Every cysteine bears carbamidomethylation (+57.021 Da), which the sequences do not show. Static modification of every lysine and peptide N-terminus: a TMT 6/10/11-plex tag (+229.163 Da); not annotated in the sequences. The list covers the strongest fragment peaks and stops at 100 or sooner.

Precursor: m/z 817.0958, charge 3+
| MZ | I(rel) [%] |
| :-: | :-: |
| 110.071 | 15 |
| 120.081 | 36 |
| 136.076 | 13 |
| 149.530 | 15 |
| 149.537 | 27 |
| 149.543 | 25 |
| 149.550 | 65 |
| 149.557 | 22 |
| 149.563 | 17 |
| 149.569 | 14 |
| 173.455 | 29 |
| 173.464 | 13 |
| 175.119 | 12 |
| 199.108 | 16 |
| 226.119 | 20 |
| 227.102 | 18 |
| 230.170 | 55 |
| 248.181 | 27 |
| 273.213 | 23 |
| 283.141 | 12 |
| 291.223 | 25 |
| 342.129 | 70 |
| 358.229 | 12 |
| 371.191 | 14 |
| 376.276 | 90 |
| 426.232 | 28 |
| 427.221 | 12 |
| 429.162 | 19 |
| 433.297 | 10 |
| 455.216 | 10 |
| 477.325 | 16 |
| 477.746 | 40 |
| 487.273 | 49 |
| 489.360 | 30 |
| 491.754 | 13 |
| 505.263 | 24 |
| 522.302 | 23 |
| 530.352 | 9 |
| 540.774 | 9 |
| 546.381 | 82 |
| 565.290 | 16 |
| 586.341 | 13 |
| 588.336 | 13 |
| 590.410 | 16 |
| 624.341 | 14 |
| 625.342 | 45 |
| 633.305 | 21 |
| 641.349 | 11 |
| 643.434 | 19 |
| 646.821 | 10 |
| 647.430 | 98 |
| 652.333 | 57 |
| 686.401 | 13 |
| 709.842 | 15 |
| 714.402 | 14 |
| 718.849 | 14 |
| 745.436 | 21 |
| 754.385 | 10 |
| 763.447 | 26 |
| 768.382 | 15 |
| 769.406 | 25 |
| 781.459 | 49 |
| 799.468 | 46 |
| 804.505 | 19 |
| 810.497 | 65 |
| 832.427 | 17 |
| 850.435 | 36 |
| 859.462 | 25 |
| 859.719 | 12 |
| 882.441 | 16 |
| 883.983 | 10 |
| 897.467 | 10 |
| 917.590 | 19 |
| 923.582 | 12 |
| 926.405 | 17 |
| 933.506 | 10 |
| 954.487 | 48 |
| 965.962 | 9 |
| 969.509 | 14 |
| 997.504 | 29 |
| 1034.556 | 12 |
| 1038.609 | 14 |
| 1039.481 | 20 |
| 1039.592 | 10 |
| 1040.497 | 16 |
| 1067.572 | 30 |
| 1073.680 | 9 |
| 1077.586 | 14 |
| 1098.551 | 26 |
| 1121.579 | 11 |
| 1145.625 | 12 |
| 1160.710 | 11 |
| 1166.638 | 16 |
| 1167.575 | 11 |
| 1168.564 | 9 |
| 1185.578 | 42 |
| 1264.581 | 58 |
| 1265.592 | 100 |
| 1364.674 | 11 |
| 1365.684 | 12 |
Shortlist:
- GAM[Oxidation]FPTFTSPEDLYTGIK - very high
Mods: oxidation on M3; Chemical formula: C107[13C]8H175N21[15N]2O33S; Monoisotopic mass: 2448.2652 Da; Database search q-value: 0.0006; Source protein: Sperm-associated microtubule inner protein 4 (SPMIP4, Q8N865); Protein positions: 157-174; Residues the ladder does not order: G1-A2, P5-T6, P10-E11
Matched peaks: 120.08 is immonium F | 136.08 is immonium Y | 230.17 is whole tag | 342.13 is PED internal | 358.23 is b2 | 376.28 is y1 | 429.16 is SPED internal | 455.22 is PEDL internal | 489.36 is y2 | 505.26 is b3 | 546.38 is y3 | 588.34 is b4-CH4SO | 624.34 is y9-NH3++ | 647.43 is y4 | 652.33 is b4 | 810.50 is y5 | 832.43 is b6-H2O | 850.44 is b6 | 923.58 is y6 | 933.51 is b7-CH4SO | 969.51 is a7 | 997.50 is b7 | 1034.56 is b8-CH4SO | 1038.61 is y7 | 1098.55 is b8 | 1121.58 is b9-CH4SO | 1167.58 is b9-H2O | 1185.58 is b9

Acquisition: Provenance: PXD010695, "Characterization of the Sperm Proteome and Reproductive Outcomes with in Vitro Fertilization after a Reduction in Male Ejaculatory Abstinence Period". Species sampled: Homo sapiens. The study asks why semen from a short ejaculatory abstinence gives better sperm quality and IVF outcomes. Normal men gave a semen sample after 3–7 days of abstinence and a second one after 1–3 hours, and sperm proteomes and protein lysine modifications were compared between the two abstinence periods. Conditions of this sample: material: sperm from semen; clinical group: normal. Digested with trypsin. Mass spectrometer Orbitrap Fusion, fragmentation HCD.